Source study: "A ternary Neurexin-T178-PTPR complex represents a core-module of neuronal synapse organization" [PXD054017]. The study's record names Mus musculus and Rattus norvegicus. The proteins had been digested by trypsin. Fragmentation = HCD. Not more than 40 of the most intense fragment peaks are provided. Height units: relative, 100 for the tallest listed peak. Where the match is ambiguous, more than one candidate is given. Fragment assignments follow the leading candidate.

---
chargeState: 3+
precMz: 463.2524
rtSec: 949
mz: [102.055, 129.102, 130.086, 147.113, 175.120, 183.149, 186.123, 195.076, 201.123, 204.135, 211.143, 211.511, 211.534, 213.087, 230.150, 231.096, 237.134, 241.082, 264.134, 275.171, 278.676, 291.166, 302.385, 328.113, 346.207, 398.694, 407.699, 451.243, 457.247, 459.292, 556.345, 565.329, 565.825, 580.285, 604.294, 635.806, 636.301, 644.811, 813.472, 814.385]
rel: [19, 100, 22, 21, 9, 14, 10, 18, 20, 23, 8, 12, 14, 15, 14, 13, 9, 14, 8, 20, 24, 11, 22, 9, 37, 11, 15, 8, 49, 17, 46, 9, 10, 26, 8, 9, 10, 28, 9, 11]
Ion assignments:
m/z 102.06: a1
m/z 129.10: y1-H2O
m/z 130.09: y1-NH3
m/z 147.11: y1
m/z 183.15: int. PL-CO
m/z 186.12: y2-H2O
m/z 204.14: y2
m/z 211.14: int. PL
m/z 230.15: y5 2+
m/z 231.10: a2
m/z 241.08: b2-H2O
m/z 275.17: y3
m/z 278.68: y6 2+
m/z 328.11: b3-H2O
m/z 346.21: y4
m/z 407.70: b7-H2O 2+
m/z 457.25: precursor-H2O 3+
m/z 459.29: y5
m/z 556.35: y6
m/z 565.33: y11 2+
m/z 565.83: y11 2+ 13C
m/z 813.47: y8
m/z 814.39: b7-H2O
Peptide matches:
- EESTKKEPLAAGK (firm)
Mods: none; Formula: C59H102N16O22; From protein: Microtubule-associated protein 1B (Map1b, P14873); Protein's organism: Mus musculus; Observed mass: 1386.735 Da